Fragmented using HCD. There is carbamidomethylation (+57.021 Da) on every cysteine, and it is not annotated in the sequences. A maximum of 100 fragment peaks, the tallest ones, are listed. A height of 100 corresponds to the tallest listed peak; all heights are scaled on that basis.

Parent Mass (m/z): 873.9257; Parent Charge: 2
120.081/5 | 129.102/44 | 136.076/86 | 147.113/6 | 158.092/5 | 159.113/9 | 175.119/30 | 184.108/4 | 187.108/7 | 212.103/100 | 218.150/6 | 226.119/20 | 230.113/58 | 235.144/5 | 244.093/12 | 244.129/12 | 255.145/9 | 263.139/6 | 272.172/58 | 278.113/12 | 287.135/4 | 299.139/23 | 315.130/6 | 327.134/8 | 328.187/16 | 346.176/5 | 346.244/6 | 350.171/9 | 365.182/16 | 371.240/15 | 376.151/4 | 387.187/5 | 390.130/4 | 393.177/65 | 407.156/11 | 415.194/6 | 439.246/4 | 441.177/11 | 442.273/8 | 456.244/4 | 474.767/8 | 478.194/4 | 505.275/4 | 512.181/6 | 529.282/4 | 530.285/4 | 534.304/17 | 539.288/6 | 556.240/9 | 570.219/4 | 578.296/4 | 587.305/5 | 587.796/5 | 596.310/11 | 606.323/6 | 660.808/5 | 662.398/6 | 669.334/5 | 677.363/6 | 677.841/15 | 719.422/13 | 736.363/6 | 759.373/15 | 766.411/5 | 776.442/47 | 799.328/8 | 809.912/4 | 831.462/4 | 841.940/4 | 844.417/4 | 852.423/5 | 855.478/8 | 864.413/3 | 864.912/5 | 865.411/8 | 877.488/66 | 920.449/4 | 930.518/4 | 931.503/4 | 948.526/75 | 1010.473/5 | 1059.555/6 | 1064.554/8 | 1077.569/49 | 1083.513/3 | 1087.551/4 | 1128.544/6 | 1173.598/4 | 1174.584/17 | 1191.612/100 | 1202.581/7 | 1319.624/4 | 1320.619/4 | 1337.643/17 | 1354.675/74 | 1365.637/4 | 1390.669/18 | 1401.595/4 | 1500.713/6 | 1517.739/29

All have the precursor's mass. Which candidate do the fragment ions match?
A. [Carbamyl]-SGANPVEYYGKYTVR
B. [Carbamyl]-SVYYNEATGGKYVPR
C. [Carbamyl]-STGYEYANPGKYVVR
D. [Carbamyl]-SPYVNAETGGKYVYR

B, sequence [Carbamyl]-SVYYNEATGGKYVPR. The b and y ion matches total 1 for A, 23 for B, 1 for C and 1 for D.

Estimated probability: 0.99
Marked peaks: 212.10 (b2-18), 1191.61 (y11), 136.08 (Imm-Y), 948.53 (y9), 1354.68 (y12), 877.49 (y8), 393.18 (b3), 272.17 (y2), 230.11 (b2), 1077.57 (y10), 776.44 (y7), 175.12 (y1), 1517.74 (y13), 299.14 (internal YY-28), 1174.58 (y11-17), 534.30 (y4), 1337.64 (y12-17), 365.18 (a3), 759.37 (y13^2+), 371.24 (y3), 677.84 (y12^2+), 719.42 (y6), 244.09 (internal NE), 278.11 (internal YN), 441.18 (internal YYN), 407.16 (internal YNE), 596.31 (y11^2+), 556.24 (b4), 255.15 (y2-17), 327.13 (internal YY), 865.41 (p-17^2+), 799.33 (b6), 474.77 (y9^2+), 539.29 (y10^2+), 263.14 (internal VY), 1059.56 (y10-18), 1500.71 (y13-17), 315.13 (internal NEA), 662.40 (y5), 587.80 (y11-17^2+), 669.33 (y12-17^2+), 235.14 (internal VY-28), 587.31 (y11-18^2+), 158.09 (y1-17), 930.52 (y9-18), 287.14 (internal ATGG), 530.29 (y10-18^2+), 1173.60 (y11-18), 570.22 (internal YYNE), 478.19 (internal YNEA), 931.50 (y9-17), 439.25 (y8^2+)